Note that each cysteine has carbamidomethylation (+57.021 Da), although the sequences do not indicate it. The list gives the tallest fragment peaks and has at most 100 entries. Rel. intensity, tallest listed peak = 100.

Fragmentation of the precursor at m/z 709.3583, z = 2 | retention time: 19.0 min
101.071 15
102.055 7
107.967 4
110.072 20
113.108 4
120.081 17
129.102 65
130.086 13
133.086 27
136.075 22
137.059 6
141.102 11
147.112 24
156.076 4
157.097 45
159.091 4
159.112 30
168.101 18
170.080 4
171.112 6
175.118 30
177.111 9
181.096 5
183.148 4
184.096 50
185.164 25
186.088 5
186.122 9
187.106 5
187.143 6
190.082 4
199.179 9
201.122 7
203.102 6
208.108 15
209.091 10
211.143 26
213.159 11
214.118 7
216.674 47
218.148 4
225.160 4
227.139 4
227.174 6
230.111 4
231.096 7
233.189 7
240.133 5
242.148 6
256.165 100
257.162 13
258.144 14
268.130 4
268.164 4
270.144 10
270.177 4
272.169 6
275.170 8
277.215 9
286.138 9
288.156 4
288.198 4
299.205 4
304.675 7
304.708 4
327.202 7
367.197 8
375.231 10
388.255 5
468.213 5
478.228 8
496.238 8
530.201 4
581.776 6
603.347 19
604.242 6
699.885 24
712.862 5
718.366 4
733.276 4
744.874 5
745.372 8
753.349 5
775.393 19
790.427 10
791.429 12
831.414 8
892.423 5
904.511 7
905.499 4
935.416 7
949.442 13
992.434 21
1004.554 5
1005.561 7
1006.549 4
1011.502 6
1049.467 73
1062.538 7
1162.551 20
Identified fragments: {"175.118": "y1 +R", "288.198": "y2 +I", "375.231": "y3 +S", "603.347": "y4 +K[Succinyl]", "718.366": "y5 +D", "775.393": "y6 +G", "935.416": "y7 +C", "468.213": "y7++", "992.434": "y8 +G", "1049.467": "y9 +G", "1162.551": "y10 +L", "581.776": "y10++", "157.097": "b2 +GV", "256.165": "b3 +V", "129.102": "a2", "327.202": "internal-VLGG"}
Peptide candidates:
1. GVVLGGCGDK[Succinyl]SIR - 99%
Molecular formula: C58H100N18O21S | Calculated mass: 1416.7031 Da | Precursor error: -0.8 ppm | Backbone bonds with an ion: 11 of 12 | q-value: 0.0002 | Stretches of unproven order: G1-V2

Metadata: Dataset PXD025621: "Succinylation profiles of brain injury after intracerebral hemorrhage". The sample was prepared from Mus musculus. Brain tissue lysed in urea buffer with nicotinamide and trichostatin A, trypsin-digested, succinyllysine peptides enriched with antibody beads, C18 ZipTip desalting; EASY-nLC 1200 reverse-phase gradient, Q Exactive HF(-X) data-dependent HCD, label-free quantification. Enzyme: trypsin. Tandem mass spectra were obtained on Q Exactive HF by means of HCD fragmentation.